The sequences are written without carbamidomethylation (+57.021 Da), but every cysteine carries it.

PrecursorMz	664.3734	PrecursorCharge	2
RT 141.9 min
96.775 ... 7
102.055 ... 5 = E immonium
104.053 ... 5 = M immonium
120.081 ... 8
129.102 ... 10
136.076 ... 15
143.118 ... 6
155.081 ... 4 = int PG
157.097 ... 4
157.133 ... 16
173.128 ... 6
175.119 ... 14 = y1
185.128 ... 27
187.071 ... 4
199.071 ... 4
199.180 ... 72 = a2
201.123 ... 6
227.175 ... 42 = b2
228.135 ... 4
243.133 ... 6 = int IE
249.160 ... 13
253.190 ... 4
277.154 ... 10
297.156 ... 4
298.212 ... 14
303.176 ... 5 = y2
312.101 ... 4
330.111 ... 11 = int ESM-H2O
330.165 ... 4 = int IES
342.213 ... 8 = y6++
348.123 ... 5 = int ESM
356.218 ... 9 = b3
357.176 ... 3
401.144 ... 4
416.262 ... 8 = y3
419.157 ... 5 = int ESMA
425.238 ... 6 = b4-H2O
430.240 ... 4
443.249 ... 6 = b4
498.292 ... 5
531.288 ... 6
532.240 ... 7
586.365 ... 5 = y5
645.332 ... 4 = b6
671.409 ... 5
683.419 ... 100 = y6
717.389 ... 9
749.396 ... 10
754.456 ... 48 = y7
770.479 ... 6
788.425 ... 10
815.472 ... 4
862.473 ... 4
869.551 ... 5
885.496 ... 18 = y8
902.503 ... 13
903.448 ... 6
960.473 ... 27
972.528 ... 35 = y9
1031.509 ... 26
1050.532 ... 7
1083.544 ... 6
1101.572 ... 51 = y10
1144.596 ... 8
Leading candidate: LIESMAPGIIQR - 0.99
Modifications: none; Theoretical neutral mass: 1326.7330 Da; Precursor error: -0.5 ppm; Backbone bonds with an ion: 9 of 11; Precursor neutral mass: 1326.732 Da; Order taken from the database: G8-I9

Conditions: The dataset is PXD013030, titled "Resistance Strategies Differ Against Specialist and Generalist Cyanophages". Sample details: organism: Synechococcus; treatment: cyanophage infection. Protein cleavage by trypsin. How were the spectra acquired? On Q Exactive, using HCD.